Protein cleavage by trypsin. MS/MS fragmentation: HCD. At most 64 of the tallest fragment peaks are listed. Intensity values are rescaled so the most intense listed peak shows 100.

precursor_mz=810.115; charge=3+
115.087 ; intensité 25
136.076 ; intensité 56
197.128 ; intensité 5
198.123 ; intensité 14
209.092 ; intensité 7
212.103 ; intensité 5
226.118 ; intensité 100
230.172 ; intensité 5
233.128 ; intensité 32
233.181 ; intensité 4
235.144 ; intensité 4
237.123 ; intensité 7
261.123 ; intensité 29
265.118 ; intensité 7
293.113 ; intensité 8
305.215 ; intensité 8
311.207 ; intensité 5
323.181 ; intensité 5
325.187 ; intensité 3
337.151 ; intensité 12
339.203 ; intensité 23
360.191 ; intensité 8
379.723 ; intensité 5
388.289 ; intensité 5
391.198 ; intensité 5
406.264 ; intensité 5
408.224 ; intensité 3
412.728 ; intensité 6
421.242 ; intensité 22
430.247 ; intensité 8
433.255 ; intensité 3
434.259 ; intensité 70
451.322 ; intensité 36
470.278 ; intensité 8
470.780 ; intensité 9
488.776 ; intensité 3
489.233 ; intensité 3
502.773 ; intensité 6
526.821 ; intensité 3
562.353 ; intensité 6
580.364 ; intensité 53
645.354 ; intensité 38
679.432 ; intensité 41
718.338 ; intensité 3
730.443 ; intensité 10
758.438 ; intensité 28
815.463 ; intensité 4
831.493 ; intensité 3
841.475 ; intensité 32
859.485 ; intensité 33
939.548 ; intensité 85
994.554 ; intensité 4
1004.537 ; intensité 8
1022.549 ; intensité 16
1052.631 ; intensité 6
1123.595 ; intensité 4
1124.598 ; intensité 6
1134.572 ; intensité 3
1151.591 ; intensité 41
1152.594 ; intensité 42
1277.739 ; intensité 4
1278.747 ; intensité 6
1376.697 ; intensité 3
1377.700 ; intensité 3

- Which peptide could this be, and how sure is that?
  (tmtpro)-EPNLTYEPQLPYVEK(tmtpro), probability 99%

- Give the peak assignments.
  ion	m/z
immonium Y	136.076
int. PQ-CO	198.123
int. PN	212.103
int. PQ	226.118
int. PY-CO	233.128
int. TY-CO	237.123
int. PY	261.123
int. TY	265.118
int. YE	293.113
tag ion	305.215
int. PNL	325.187
int. PQL	339.203
int. PYV	360.191
a1	406.264
b1	434.259
y1	451.322
y5 2+	470.278
y5 2+ isotope	470.780
int. PYVE	489.233
y6 2+	526.821
y2-H2O	562.353
y2	580.364
b3	645.354
y3	679.432
int. PNLTYE	718.338
a4	730.443
b4	758.438
a5	831.493
b5-H2O	841.475
b5	859.485
y5	939.548
a6	994.554
b6-H2O	1004.537
b6	1022.549
y6	1052.631
a7	1123.595
b7-NH3	1134.572
b7	1151.591
b7 isotope	1152.594
y8	1277.739
y8 isotope	1278.747
b9	1376.697
b9 isotope	1377.700

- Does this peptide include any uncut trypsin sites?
  No, none.

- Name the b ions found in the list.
  b1, b3, b4, b5, b6, b7 and b9.

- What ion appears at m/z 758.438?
  The ion observed at m/z 758.438 is b4. It represents the first 4 residues (EPNL), charge 1+.